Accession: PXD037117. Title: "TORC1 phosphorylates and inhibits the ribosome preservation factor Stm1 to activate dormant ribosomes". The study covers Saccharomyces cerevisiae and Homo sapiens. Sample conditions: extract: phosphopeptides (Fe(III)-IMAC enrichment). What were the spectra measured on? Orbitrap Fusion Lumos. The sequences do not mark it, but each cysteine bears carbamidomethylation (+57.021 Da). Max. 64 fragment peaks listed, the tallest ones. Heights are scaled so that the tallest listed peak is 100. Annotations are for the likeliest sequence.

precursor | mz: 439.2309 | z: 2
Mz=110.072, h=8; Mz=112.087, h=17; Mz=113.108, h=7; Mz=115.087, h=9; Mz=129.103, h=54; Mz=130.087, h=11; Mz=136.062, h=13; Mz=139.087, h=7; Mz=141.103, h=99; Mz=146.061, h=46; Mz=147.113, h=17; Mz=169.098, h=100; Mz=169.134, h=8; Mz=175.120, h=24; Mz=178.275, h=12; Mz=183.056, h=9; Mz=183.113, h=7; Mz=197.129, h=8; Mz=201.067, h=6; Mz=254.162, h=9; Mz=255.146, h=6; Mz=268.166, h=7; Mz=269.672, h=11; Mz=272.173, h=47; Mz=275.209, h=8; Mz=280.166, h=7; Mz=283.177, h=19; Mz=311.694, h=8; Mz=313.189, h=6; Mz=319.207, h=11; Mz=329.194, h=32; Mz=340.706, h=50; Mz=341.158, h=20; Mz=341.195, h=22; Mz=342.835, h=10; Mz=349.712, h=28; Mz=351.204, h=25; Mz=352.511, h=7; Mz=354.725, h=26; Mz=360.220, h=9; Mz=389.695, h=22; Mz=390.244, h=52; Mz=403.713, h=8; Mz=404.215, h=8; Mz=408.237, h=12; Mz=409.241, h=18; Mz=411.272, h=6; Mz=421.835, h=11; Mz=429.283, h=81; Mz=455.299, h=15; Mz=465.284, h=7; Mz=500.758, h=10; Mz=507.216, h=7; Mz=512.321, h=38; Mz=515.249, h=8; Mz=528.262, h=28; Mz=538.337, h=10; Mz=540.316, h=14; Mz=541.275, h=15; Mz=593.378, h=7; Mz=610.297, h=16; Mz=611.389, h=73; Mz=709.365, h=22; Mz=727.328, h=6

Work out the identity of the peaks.
129.103,y1-H2O
130.087,y1-NH3
141.103,a2
147.113,y1
169.098,b2
275.209,y2
390.244,precursor-H3PO4 2+
408.237,b5-H3PO4
611.389,y6-H3PO4
709.365,y6

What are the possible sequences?
PAIGS(ph)PKK (almost certain)

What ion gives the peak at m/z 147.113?
For m/z 147.113, the assignment is y1: the last residue (K), charge 1+.

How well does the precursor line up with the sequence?
Since the calculated m/z is 439.2308, the error works out to +0.3 ppm.